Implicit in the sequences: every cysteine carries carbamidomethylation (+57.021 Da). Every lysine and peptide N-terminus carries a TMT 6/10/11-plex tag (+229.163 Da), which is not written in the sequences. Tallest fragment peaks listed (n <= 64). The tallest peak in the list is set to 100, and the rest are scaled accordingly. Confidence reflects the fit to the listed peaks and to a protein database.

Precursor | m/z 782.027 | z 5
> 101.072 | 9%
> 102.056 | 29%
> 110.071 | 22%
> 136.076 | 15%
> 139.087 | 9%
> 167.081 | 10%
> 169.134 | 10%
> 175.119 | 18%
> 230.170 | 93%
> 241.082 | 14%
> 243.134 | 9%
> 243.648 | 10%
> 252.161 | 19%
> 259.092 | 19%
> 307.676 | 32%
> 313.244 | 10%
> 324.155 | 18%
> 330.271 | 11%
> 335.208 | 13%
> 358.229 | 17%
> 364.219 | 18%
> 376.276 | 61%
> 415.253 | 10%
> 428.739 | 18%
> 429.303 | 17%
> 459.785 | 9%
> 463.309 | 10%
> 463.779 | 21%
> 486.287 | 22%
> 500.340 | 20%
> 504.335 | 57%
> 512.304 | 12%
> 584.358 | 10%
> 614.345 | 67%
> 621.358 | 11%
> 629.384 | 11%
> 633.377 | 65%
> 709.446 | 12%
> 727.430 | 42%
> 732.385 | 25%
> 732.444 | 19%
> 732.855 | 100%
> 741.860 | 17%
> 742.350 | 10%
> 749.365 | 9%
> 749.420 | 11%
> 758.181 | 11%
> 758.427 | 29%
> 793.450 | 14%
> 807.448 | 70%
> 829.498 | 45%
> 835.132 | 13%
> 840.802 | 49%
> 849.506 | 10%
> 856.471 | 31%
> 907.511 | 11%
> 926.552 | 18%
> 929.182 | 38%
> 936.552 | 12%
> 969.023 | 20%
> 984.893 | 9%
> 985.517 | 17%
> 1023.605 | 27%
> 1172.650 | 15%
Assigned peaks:
- y1, 376.276
- y2, 504.335
- y3, 633.377
- y4, 732.444
- y5, 829.498
- y5 2+, 415.253
- y6, 926.552
- y6 2+, 463.779
- y7, 1023.605
- y7 2+, 512.304
- b1, 358.229
- b2, 486.287
- b3, 614.345
- b4, 727.430
- b5, 856.471
- b6, 985.517
- b10 2+, 807.448
- b13 2+, 969.023
- b16 3+, 840.802
- y13-H3PO4 2+, 936.552
- EE-H2O internal, 241.082
- LE internal, 243.134
- EE internal, 259.092
- PPE internal, 324.155
- AK internal, 429.303
- AAK internal, 500.340
- PEK internal, 584.358
- EAAK internal, 629.384
- PPEPEK internal, 907.511
- immonium Q, 101.072
- immonium E, 102.056
- whole tag, 230.170
Candidates, best first:
* QQQLEEEAAKPPEPEKPVS[Phospho]PPPVEQK [99%]
Modified residues: phosphorylation on S19
Explained intensity: 63%
Cleavages seen: 16 of 25
Neutral mass: 3905.099 Da
Residues the ladder does not order: E7-K10, P11-E13, P14-K16, P17-S19

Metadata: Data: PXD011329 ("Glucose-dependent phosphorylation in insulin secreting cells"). The biological material was derived from Rattus norvegicus. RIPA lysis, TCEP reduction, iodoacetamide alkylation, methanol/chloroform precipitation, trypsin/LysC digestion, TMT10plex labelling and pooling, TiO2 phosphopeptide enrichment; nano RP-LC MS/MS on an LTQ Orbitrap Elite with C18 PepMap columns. Recorded for this sample: strain: INS-1E; material: cell lysate; medium: Krebs-Ringer bicarbonate HEPES buffer; extract: TiO2 phosphopeptide-enriched; multiplexed conditions: high glucose 16.7 mM and low glucose 2.5 mM at 5, 30 and 60 min. Proteins were proteolysed with trypsin. Mass spectrometer: LTQ Orbitrap Elite.